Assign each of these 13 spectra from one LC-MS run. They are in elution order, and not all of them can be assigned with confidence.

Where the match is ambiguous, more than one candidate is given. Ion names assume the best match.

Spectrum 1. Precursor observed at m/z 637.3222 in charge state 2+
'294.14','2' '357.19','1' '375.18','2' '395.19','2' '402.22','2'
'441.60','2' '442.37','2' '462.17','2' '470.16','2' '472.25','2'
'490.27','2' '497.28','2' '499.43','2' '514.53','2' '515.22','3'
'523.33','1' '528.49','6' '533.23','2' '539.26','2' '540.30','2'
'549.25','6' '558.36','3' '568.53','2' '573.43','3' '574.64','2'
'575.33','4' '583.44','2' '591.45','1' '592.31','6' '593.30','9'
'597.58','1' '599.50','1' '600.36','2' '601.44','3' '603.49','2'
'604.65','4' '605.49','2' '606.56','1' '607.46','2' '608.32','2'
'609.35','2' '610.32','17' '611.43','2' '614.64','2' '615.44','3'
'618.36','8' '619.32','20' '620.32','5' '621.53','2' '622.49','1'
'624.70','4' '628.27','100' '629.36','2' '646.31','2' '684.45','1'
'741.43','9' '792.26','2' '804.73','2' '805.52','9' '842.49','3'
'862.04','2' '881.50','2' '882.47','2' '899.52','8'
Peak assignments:
402.22 → y3 +VQR
741.43 → y6 +IPQ[+0.9840]
842.49 → y7 +T
899.52 → y8 +G
558.36 → y10++ +SE
646.31 → b7
610.32 → y5-H2O
515.22 → b6-H2O
618.36 → a7
593.30 → y11-H2O++ or y11-NH3++
611.43 → y5-H2O M+1
Peptide: ASSEGTIPQ[+0.9840]VQR (probable); else ASSEGTIPQVQ[+0.9840]R (outside chance)
These differ only in where the modification sits.
Bond coverage: 6 of 11
Source protein: U3 small nucleolar RNA-associated protein 14 homolog A (UTP14A, Q9BVJ6)
Position in protein: 478-489
Taxon: Homo sapiens
Observed mass: 1272.630 Da
Residues the ladder does not order: A1-S2, S3-E4, P8-Q9, V10-R12

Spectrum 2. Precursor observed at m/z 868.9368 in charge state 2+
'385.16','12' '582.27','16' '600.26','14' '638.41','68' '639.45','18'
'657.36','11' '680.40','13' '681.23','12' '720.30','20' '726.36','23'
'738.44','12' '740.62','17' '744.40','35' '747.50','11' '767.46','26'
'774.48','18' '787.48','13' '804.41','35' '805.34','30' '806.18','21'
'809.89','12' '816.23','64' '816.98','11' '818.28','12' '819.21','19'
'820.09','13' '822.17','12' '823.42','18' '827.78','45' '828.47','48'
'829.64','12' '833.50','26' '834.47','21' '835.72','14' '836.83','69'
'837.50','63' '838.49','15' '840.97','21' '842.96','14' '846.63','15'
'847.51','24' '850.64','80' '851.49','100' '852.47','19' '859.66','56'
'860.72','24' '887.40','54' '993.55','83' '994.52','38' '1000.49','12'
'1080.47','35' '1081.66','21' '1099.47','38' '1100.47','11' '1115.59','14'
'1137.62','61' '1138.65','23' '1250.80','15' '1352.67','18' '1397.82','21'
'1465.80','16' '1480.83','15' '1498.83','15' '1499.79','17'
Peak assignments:
385.16 → y3 +IPR
638.41 → y6 +PGV
767.46 → y7 +Q[+0.9840]
993.55 → y9 +PE
1080.47 → y10 +S
1137.62 → y11 +G
1250.80 → y12 +L
1397.82 → y13 +M[+15.9949]
1498.83 → y14 +T
600.26 → b5
657.36 → b6 +G
744.40 → b7 +S
1099.47 → b10 +PEQ[+0.9840]
1352.67 → b13 +PGV
1465.80 → b14 +I
582.27 → b5-H2O
726.36 → b7-H2O
823.42 → b8-H2O
859.66 → precursor-H2O++
639.45 → y6 M+1
994.52 → y9 M+1
1081.66 → y10 M+1
1100.47 → b10 M+1
1138.65 → y11 M+1
1499.79 → y14 M+1
Peptide: THTM[+15.9949]LGSPEQ[+0.9840]PGVIPR (secure)
Bond coverage: 10 of 15
Source protein: Kinesin-like protein KIF22 (KIF22, Q14807)
Position in protein: 134-149
Taxon: Homo sapiens
Observed mass: 1735.859 Da
Residues the ladder does not order: T1-H2, P8-E9, P11-V13, P15-R16

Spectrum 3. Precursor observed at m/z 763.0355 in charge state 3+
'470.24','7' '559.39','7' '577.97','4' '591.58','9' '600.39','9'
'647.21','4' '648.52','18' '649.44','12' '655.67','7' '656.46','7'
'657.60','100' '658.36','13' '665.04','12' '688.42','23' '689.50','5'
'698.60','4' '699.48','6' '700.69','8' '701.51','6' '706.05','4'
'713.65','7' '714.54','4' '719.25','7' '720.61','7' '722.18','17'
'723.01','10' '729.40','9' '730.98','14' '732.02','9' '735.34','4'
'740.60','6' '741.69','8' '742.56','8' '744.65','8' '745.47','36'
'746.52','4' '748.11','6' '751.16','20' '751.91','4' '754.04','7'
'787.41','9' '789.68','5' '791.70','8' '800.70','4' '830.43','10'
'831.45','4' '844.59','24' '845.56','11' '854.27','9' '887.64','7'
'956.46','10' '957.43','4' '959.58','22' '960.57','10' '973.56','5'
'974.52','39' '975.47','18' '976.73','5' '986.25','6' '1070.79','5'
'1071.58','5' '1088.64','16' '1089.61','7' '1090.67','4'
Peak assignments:
559.39 → y5
688.42 → y6 +E
787.41 → y7 +V
844.59 → y8 +G
959.58 → y9 +D
1088.64 → y10 +E
657.60 → y12++ +PQ
729.40 → y14++ +GS
830.43 → b7
974.52 → b9 +GS
665.04 → b12++ +PQE
751.16 → b14++ +DG
648.52 → y12-H2O++
956.46 → b9-H2O
591.58 → b11-H2O++
600.39 → b5 or b11++
689.50 → y6 M+1
831.45 → b7 M+1
845.56 → y8 M+1
957.43 → b9-H2O M+1
960.57 → y9 M+1
975.47 → b9 M+1
1089.61 → y10 M+1
Peptide: IKNEN[+0.9840]TEGSPQEDGVELEGLK (uncertain); else IKN[+0.9840]ENTEGSPQEDGVELEGLK (uncertain)
These differ only in where the modification sits.
Source protein: DNA topoisomerase 2-alpha (TOP2A, P11388)
Position in protein: 1239-1259
Taxon: Homo sapiens
Observed mass: 2286.085 Da

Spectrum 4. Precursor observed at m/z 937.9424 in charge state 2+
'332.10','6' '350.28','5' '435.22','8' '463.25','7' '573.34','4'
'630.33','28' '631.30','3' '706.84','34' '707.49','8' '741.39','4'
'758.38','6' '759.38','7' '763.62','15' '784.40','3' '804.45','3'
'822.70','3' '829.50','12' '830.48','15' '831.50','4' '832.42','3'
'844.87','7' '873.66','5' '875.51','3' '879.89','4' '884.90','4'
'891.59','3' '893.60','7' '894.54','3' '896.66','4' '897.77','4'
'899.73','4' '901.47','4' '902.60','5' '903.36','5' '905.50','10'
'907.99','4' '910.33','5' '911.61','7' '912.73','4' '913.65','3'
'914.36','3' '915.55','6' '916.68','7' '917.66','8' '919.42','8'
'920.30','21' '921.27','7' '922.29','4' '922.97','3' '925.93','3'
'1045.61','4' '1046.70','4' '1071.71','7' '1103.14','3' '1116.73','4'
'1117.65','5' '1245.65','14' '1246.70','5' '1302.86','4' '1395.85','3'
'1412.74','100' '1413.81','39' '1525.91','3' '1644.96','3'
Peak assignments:
573.34 → y5
630.33 → y6 +G
759.38 → y7 +Q[+0.9840]
830.48 → y8 +A
1071.71 → y10 +QI
1412.74 → y13 +PDE
706.84 → y13++
1525.91 → y14 +I
763.62 → y14++
350.28 → b3 +VSY
463.25 → b4 +I
804.45 → b7 +PDE
1045.61 → b9 +QI
1116.73 → b10 +A
1245.65 → b11 +Q[+0.9840]
1302.86 → b12 +G
741.39 → y7-H2O
332.10 → b3-H2O
914.36 → b8-H2O
915.55 → b8-NH3
435.22 → a4
631.30 → y6 M+1
831.50 → y8 M+1
1246.70 → b11 M+1
1413.81 → y13 M+1
Peptide: VSYIPDEQIAQ[+0.9840]GPEN[+0.9840]GR (uncertain); else VSYIPDEQ[+0.9840]IAQGPEN[+0.9840]GR (outside chance)
These differ only in where the modification sits.
Source protein: Insulin-like growth factor 2 mRNA-binding protein 1 (IGF2BP1, Q9NZI8)
Position in protein: 151-167
Taxon: Homo sapiens
Observed mass: 1873.870 Da

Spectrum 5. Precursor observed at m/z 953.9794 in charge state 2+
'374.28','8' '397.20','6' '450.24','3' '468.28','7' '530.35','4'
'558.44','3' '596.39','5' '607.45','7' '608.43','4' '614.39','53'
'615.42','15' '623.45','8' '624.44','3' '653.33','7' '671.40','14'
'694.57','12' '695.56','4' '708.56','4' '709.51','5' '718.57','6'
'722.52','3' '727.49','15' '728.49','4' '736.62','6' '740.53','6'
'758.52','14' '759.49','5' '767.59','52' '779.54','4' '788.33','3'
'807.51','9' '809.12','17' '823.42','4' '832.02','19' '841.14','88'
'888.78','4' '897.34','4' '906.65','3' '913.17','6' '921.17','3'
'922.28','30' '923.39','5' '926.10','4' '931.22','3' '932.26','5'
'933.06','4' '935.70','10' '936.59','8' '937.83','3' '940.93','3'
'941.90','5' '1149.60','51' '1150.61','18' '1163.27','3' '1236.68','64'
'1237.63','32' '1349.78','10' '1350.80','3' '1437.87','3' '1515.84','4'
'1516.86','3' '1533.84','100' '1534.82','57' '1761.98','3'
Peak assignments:
1149.60 → y10
1236.68 → y11 +S
1349.78 → y12 +L
1533.84 → y14 +PS
767.59 → y14++
841.14 → y15++ +M[+15.9949]
374.28 → b3 +ILM[+15.9949]
558.44 → b5 +PS
671.40 → b6 +L
758.52 → b7 +S
1515.84 → y14-H2O
832.02 → y15-H2O++
653.33 → b6-H2O
740.53 → b7-H2O
759.49 → b7 M+1
1150.61 → y10 M+1
1237.63 → y11 M+1
1350.80 → y12 M+1
1534.82 → y14 M+1
Peptide: ILM[+15.9949]PSLSPTM[+31.9898]EEGNIVK (probable)
Bond coverage: 5 of 16
Source protein: Pyruvate dehydrogenase protein X component, mitochondrial (PDHX, O00330)
Position in protein: 59-75
Taxon: Homo sapiens
Observed mass: 1905.944 Da
Residues the ladder does not order: P4-S5, P8-K17

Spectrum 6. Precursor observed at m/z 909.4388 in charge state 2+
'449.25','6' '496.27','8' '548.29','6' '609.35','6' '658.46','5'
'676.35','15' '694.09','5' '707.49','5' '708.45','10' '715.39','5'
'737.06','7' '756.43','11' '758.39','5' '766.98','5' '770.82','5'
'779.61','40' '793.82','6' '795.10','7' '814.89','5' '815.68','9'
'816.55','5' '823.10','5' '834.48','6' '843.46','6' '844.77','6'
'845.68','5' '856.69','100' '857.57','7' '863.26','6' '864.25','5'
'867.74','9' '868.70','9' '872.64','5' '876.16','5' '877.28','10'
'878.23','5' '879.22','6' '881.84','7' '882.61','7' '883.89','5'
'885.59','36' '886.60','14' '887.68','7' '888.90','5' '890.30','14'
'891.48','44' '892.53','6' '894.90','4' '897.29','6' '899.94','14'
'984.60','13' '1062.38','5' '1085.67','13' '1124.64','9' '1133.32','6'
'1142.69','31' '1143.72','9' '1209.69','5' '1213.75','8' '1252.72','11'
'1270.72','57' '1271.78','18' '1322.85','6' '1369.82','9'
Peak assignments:
496.27 → y4
609.35 → y5 +I
756.43 → y6 +F
885.59 → y7 +E
984.60 → y8 +V
1085.67 → y9 +T
1142.69 → y10 +G
1213.75 → y11 +A
1270.72 → y12 +G
1369.82 → y13 +V
766.98 → y14++ +Y
449.25 → b4
548.29 → b5 +V
676.35 → b7 +GA
834.48 → b9 +GT
1209.69 → b12 +VEF
1322.85 → b13 +I
1124.64 → y10-H2O
1252.72 → y12-H2O
815.68 → y15-H2O++
658.46 → b7-H2O
715.39 → b8-H2O
886.60 → y7 M+1
1143.72 → y10 M+1
1271.78 → y12 M+1
Peptide: AVN[+0.9840]YVGAGTVEFIM[+15.9949]DSK (probable)
Bond coverage: 11 of 16
Source protein: Methylcrotonoyl-CoA carboxylase subunit alpha, mitochondrial (MCCC1, Q96RQ3)
Position in protein: 312-328
Taxon: Homo sapiens
Observed mass: 1816.863 Da
Residues the ladder does not order: A1-N3, M14-K17

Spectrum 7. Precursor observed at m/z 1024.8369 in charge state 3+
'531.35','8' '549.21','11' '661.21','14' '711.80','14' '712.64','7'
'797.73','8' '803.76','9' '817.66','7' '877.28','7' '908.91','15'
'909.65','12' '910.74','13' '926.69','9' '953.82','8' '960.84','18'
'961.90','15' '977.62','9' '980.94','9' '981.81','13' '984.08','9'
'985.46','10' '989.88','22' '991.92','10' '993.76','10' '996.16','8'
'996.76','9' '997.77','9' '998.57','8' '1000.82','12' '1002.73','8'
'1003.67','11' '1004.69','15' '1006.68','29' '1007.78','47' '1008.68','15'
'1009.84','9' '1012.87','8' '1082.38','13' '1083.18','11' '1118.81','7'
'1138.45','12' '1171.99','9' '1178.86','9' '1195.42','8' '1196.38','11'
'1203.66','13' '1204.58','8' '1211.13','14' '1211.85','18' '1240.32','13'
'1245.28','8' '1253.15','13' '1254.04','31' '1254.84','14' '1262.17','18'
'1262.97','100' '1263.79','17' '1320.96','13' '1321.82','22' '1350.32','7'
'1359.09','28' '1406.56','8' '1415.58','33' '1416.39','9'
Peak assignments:
909.65 → y8
1321.82 → y12
1262.97 → y24++
549.21 → b5
1245.28 → b24++
1359.09 → b26++ +QV
1415.58 → b27++ +I
531.35 → b5-H2O
1254.04 → y24-H2O++ or y24-NH3++
Peptide: FSNSIPQSQTGN[+0.9840]SETATPTN[+0.9840]VDLPQVIPK (outside chance); else FSNSIPQSQ[+0.9840]TGNSETATPTN[+0.9840]VDLPQVIPK (outside chance); else FSNSIPQ[+0.9840]SQTGNSETATPTN[+0.9840]VDLPQVIPK (outside chance); else FSNSIPQSQ[+0.9840]TGN[+0.9840]SETATPTNVDLPQVIPK (outside chance)
These differ only in where the modification sits.
Observed mass: 3071.489 Da

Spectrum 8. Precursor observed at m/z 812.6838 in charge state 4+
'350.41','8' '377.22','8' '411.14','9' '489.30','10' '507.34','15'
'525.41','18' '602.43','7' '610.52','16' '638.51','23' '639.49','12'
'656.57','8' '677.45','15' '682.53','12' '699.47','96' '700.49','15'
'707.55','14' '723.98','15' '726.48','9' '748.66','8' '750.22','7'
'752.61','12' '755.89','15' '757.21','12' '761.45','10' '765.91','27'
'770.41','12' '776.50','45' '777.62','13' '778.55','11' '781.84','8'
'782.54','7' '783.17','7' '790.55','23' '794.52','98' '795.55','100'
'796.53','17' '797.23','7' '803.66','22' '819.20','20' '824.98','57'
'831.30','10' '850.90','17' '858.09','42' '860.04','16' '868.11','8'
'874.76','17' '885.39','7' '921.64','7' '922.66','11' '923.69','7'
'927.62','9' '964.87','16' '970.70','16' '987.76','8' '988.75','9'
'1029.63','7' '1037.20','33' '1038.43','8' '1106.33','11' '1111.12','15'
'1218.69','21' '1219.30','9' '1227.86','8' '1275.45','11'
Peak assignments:
489.30 → y4
602.43 → y5 +I
699.47 → y6 +P
350.41 → y6++
874.76 → y16++
507.34 → b6
677.45 → b8 +AV
776.50 → b9 +V
970.70 → b11 +PP
1218.69 → b26++
1275.45 → b27++ +I
794.52 → y7-H2O
795.55 → y7-NH3
790.55 → b18-H2O++
700.49 → y6 M+1
777.62 → b9 M+1
796.53 → y7-NH3 M+1
Peptide: VAPAPAAVVPPTGPGM[+15.9949]APVPTGVFTDIPISNIR + a sodium ion in place of a proton (+21.982 Da) (site open) (outside chance)
Observed mass: 3246.706 Da

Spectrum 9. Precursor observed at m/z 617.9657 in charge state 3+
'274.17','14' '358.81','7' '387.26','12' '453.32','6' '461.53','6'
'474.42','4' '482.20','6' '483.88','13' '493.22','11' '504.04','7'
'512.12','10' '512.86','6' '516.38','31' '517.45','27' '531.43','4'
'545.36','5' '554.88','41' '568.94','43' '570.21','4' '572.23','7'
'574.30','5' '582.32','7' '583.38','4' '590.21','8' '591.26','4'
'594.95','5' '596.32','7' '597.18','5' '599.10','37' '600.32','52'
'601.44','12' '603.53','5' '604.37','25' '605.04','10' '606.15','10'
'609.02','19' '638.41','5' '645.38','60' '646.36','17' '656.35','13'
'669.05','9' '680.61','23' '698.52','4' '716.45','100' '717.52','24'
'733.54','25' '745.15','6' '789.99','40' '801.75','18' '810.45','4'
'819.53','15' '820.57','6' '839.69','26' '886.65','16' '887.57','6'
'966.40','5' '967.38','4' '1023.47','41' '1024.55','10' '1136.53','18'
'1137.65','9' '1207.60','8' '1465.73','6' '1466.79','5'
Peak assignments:
274.17 → y2 +VR
387.26 → y3 +L
516.38 → y4 +E
645.38 → y5 +E
716.45 → y6 +A
358.81 → y6++
886.65 → y8 +GL
599.10 → y10++ +YM[+15.9949]
680.61 → y11++ +Y
745.15 → y12++ +Q[+0.9840]
801.75 → y13++ +L
493.22 → b4
656.35 → b5 +Y
819.53 → b6 +Y
966.40 → b7 +M[+15.9949]
483.88 → b7++
1023.47 → b8 +G
512.12 → b8++
1136.53 → b9 +L
568.94 → b9++
1207.60 → b10 +A
604.37 → b10++
669.05 → b11++ +E
1465.73 → b12 +E
733.54 → b12++
789.99 → b13++ +L
839.69 → b14++ +V
698.52 → y6-H2O
638.41 → b5-H2O
646.36 → y5 M+1
717.52 → y6 M+1
820.57 → b6 M+1
887.57 → y8 M+1
1024.55 → b8 M+1
1137.65 → b9 M+1
1466.79 → b12 M+1
Peptide: YSLQ[+0.9840]YYM[+15.9949]GLAEELVR (probable)
Bond coverage: 13 of 14
Source protein: Pyruvate carboxylase, mitochondrial (PC, P11498)
Position in protein: 718-732
Taxon: Homo sapiens
Observed mass: 1850.875 Da
Residues the ladder does not order: Y1-S2

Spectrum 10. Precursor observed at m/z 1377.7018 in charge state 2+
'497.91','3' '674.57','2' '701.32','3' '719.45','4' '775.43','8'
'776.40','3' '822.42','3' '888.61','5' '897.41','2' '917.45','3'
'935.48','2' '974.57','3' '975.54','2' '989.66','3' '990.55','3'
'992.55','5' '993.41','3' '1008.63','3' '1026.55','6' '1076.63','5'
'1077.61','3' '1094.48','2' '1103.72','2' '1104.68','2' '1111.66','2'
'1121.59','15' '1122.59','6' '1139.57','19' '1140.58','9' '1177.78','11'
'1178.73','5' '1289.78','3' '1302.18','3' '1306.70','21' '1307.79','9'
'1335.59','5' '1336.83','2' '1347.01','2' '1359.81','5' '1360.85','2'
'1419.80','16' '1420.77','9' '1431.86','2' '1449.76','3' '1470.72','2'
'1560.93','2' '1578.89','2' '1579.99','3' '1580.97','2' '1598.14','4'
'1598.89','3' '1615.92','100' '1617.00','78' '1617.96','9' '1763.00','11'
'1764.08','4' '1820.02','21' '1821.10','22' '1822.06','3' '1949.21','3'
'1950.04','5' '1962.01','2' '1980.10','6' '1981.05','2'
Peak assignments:
775.43 → y7
888.61 → y8 +L
989.66 → y9 +T
1076.63 → y10 +S
1177.78 → y11 +T
1306.70 → y12 +E
1419.80 → y13 +I
1615.92 → y15 +PV
1763.00 → y16 +F
1820.02 → y17 +G
719.45 → b6
935.48 → b8 +SE
992.55 → b9 +G
1139.57 → b10 +F
1335.59 → b12 +PV
1980.10 → b18
1289.78 → y12-NH3
917.45 → b8-H2O
974.57 → b9-H2O
1121.59 → b10-H2O
1431.86 → b13-NH3
1560.93 → b14-NH3
1962.01 → b18-H2O
1111.66 → a10
776.40 → y7 M+1
993.41 → b9 M+1
1077.61 → y10 M+1
1140.58 → b10 M+1
1178.73 → y11 M+1
1307.79 → y12 M+1
1420.77 → y13 M+1
1617.00 → y15 M+1
1764.08 → y16 M+1
1821.10 → y17 M+1
1981.05 → b18 M+1
Peptide: IFTDLQ[+0.9840]SEGFPVIETSTLTEEGVIK (probable)
Bond coverage: 11 of 24
Source protein: GTP-binding protein 4 (GTPBP4, Q9BZE4)
Position in protein: 306-330
Taxon: Homo sapiens
Observed mass: 2753.389 Da
Residues the ladder does not order: I1-Q6, S7-E8, P11-V12, T19-K25

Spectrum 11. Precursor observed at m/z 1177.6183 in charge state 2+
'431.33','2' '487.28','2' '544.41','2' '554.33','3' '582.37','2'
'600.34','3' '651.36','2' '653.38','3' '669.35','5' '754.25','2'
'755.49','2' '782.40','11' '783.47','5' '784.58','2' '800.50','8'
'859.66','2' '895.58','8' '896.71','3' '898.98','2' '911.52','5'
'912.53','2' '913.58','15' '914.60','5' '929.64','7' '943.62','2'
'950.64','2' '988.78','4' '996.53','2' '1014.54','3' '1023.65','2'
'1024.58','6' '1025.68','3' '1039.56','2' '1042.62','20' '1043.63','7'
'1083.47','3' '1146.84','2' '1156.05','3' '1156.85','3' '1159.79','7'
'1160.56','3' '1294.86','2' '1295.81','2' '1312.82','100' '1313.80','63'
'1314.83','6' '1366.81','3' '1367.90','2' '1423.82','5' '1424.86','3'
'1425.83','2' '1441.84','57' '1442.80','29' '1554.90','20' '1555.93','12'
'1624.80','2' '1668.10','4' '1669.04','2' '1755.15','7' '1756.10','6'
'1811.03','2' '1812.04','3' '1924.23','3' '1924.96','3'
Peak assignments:
431.33 → y4
544.41 → y5 +L
859.66 → y8 +ESV
988.78 → y9 +E
1312.82 → y12 +PQV
1441.84 → y13 +Q[+0.9840]
1554.90 → y14 +L
1668.10 → y15 +L
1755.15 → y16 +S
487.28 → b4
600.34 → b5 +I
800.50 → b7 +SL
913.58 → b8 +L
1042.62 → b9 +Q[+0.9840]
1366.81 → b12 +PQV
1624.80 → b14 +EE
1811.03 → b16 +SV
1924.23 → b17 +L
1294.86 → y12-H2O
1295.81 → y12-NH3
1423.82 → y13-H2O
582.37 → b5-H2O
669.35 → b6-H2O
782.40 → b7-H2O
895.58 → b8-H2O
1024.58 → b9-H2O
1014.54 → a9
896.71 → b8-H2O M+1
914.60 → b8 M+1
1043.63 → b9 M+1
1313.80 → y12 M+1
1367.90 → b12 M+1
1442.80 → y13 M+1
1555.93 → y14 M+1
1669.04 → y15 M+1
1756.10 → y16 M+1
Peptide: EVEEISLLQ[+0.9840]PQVEESVLNLGK (secure)
Bond coverage: 11 of 20
Source protein: Nucleolar protein 56 (NOP56, O00567)
Position in protein: 21-41
Taxon: Homo sapiens
Observed mass: 2353.222 Da
Residues the ladder does not order: E1-E4, P10-V12, S15-V16, N18-K21

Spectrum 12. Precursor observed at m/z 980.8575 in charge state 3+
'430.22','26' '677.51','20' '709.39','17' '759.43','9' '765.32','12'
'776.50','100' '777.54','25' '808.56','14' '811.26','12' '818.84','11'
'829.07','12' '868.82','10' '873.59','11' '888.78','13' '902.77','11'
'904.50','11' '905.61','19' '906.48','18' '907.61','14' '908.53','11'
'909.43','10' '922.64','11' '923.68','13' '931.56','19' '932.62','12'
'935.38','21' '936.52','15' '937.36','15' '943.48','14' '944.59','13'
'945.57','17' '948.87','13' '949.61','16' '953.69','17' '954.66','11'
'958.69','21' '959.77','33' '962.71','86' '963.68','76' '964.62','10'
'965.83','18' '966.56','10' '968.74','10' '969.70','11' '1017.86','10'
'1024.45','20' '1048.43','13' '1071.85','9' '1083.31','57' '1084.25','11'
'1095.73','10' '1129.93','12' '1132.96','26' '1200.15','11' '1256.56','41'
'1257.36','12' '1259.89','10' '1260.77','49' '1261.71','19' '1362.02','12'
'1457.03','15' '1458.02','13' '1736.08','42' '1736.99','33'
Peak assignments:
430.22 → y4
759.43 → y7 +TDI
906.48 → y8 +F
1260.77 → y12
677.51 → b8
776.50 → b9 +V
873.59 → b10 +P
968.74 → b22++
1256.56 → b27++
959.77 → b22-H2O++
777.54 → b9 M+1
907.61 → y8 M+1
1261.71 → y12 M+1
Peptide: VAPAPAAVVPPTGPGMAPVPTGVFTDIPISN (probable)
Bond coverage: 8 of 30
Source protein: Dihydrolipoyllysine-residue acetyltransferase component of pyruvate dehydrogenase complex, mitochondrial (DLAT, P10515)
Position in protein: 397-427
Taxon: Homo sapiens
Observed mass: 2939.551 Da
Residues the ladder does not order: V1-V8, P11-V19, P20-G22, T25-I27, P28-N31

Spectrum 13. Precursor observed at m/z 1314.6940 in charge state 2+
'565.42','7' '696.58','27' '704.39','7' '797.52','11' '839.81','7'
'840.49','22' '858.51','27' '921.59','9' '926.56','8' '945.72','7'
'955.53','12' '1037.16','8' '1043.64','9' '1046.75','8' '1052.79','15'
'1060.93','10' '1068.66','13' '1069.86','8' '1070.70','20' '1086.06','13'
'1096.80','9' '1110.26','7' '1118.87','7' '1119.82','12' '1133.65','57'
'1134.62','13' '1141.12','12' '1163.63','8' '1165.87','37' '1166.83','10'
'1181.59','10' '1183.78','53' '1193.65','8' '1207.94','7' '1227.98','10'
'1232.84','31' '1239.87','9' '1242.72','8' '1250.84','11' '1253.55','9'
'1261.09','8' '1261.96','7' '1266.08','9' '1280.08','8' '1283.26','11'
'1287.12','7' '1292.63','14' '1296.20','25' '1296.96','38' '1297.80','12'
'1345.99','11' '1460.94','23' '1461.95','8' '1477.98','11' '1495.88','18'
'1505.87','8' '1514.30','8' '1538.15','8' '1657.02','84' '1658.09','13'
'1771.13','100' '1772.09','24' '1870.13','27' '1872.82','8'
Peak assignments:
704.39 → y6
945.72 → y8 +LQ
1046.75 → y9 +T
1133.65 → y10 +S
1232.84 → y11 +V
1345.99 → y12 +I
1460.94 → y13 +D
1657.02 → y15 +PV
1771.13 → y16 +N
1870.13 → y17 +V
1193.65 → y22++
858.51 → b8
1495.88 → b14
926.56 → y17-H2O++
840.49 → b8-H2O
955.53 → b9-NH3
1134.62 → y10 M+1
1461.95 → y13 M+1
1658.09 → y15 M+1
1772.09 → y16 M+1
Peptide: EISQETAVNPVDIVSTLQALQ[+0.9840]MLK (favoured); else EISQETAVNPVDIVSTLQ[+0.9840]ALQMLK (outside chance)
These differ only in where the modification sits.
Source protein: Histone acetyltransferase KAT7 (KAT7, O95251)
Position in protein: 543-566
Taxon: Homo sapiens
Observed mass: 2627.373 Da

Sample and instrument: Biological source: Homo sapiens. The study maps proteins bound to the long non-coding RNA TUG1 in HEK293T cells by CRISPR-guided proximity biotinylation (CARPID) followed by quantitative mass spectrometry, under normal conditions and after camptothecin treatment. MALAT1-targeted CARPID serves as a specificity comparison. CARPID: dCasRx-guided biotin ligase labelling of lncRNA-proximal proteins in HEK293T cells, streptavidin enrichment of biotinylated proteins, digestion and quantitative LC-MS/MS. Experimental condition: strain: HEK293T; material: cells; treatment: bait: MALAT1-targeting guide RNA; method: CARPID proximity labelling, LC-MS/MS. Proteolysis was carried out with trypsin. Expect fragment mass errors of up to 0.5 m/z.